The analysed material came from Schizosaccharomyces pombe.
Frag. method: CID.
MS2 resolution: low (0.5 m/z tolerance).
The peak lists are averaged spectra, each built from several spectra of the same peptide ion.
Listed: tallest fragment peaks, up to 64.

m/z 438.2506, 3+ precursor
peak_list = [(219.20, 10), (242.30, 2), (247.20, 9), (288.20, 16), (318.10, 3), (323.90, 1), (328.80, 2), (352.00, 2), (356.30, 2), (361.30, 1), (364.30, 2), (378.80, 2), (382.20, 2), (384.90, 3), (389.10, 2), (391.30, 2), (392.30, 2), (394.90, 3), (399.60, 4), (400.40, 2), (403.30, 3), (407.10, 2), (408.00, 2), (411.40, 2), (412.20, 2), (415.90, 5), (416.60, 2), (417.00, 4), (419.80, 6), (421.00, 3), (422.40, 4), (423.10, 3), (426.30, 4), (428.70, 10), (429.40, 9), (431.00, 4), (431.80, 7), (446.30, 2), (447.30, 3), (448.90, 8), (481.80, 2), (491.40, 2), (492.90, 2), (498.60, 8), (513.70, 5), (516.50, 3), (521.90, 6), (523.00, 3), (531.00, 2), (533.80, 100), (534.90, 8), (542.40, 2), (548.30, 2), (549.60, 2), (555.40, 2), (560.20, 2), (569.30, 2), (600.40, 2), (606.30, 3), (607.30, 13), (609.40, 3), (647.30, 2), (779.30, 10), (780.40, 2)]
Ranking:
- VFAVVTHGVDIR, confident, 99%
Calculated mass: 1311.7299 Da; Share of listed intensity explained: 47%; Backbone bonds with an ion: 6 of 11; Source protein: Probable phosphatase SPAC513.02 (SPAC513.02, Q9UT63); Location: 160-171; Taxon: Schizosaccharomyces pombe
Ions assigned: 219.20 = a2; 247.20 = b2; 288.20 = y2; 403.30 = y3; 448.90 = y8++; 516.50 = b5; 533.80 = y10++; 607.30 = y11++